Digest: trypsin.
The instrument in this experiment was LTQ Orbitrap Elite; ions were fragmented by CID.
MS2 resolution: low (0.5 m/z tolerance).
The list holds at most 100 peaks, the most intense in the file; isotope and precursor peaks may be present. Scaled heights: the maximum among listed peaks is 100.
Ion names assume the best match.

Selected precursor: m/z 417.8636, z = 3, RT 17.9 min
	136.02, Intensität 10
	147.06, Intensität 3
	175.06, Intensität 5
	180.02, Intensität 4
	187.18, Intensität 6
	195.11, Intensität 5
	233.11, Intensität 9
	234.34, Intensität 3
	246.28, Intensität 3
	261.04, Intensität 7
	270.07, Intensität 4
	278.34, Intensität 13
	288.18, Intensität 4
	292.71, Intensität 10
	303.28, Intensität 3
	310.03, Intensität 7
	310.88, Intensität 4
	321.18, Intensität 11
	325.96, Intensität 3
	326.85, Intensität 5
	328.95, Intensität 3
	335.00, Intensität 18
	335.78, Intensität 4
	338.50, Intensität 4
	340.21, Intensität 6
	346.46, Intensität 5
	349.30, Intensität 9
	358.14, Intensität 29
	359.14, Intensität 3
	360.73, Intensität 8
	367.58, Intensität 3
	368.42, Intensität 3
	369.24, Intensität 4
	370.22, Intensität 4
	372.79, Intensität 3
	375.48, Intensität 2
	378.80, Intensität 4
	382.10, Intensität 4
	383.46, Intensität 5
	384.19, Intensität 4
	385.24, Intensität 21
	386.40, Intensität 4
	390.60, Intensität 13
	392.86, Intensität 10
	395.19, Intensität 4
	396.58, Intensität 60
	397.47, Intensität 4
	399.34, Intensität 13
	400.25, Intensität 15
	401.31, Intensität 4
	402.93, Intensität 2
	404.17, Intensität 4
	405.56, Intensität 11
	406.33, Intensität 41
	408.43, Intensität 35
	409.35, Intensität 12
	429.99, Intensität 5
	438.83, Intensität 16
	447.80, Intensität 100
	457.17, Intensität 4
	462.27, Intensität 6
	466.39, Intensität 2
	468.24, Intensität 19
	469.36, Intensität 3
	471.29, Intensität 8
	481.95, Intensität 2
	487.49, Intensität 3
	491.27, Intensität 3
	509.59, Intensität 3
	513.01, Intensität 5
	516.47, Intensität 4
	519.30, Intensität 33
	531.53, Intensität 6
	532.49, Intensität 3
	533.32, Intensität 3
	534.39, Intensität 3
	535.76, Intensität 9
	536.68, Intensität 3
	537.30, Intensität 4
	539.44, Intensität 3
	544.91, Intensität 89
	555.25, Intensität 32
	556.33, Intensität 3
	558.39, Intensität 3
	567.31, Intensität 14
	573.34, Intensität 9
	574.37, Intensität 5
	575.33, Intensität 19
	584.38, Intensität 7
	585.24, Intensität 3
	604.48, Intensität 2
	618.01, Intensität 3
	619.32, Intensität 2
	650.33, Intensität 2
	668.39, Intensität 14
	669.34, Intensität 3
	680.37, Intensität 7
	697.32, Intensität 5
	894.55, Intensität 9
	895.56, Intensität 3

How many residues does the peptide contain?
Residues: 11.

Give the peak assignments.
147.06 = y1 +K | 321.18 = y3 +SS | 468.24 = y4 +M(+15.99) | 555.25 = y5 +S | 278.34 = y5++ | 668.39 = y6 +L | 335.00 = y6++ | 399.34 = y7++ +E | 894.55 = y8 +P | 447.80 = y8++ | 544.91 = y10++ +GH | 358.14 = b3 +YGH | 292.71 = b5++ +PE | 697.32 = b6 +L | 349.30 = b6++ | 392.86 = b7++ +S | 438.83 = y8-H2O++ | 535.76 = y10-H2O++ | 136.02 = imm(Y) | 359.14 = b3 iso1 | 469.36 = y4 iso1 | 556.33 = y5 iso1 | 669.34 = y6 iso1 | 895.56 = y8 iso1

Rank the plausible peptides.
1) YGHPELSM(+15.99)SSK | 0.90

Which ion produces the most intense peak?
m/z 447.80 is identified as y8++, representing the last 8 residues (PELSMSSK), charge 2+.

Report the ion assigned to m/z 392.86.
For m/z 392.86, the assignment is b7++: the first 7 residues (YGHPELS), charge 2+.